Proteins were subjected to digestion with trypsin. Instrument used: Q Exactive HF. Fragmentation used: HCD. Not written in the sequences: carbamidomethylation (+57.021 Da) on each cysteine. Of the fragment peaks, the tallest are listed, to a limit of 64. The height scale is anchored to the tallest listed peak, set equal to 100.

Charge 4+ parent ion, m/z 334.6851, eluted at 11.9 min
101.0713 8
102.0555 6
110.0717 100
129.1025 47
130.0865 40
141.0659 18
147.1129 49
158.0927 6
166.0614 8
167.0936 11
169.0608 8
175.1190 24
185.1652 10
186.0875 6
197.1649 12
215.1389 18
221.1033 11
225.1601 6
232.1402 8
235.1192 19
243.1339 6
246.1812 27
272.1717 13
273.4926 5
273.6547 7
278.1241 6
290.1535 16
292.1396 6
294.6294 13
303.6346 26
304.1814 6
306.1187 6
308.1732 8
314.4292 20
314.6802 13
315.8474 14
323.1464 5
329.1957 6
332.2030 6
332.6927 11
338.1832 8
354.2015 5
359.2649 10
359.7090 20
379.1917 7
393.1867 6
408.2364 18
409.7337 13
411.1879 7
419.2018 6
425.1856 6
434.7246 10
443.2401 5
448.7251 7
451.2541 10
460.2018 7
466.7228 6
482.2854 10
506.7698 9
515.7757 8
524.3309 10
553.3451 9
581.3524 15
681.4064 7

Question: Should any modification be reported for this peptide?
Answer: Yes, the following: oxidation on M4.

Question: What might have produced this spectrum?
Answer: KLEM[Oxidation]HQGHLVK
Estimated confidence: near certain

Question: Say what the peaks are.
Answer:
* 110.0717 = immonium H
* 147.1129 = y1+
* 129.1025 = y1-H2O+
* 130.0865 = y1-NH3+
* 246.1812 = y2+
* 409.7337 = y7++
* 332.6927 = y6-NH3++
* 359.2649 = y3+
* 553.3451 = y5+
* 101.0713 = immonium Q
* 308.1732 = int GHL
* 681.4064 = y6+
* 460.2018 = int HQGH
* 102.0555 = immonium E
* 225.1601 = b2-NH3+
* 273.4926 = y7+++
* 354.2015 = b3-NH3+
* 323.1464 = int HQG

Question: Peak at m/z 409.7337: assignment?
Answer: Assignment for m/z 409.7337: y7++, i.e. the last 7 residues (HQGHLVK), charge 2+.

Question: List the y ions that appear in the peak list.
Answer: y1, y2, y3, y5, y6 and y7.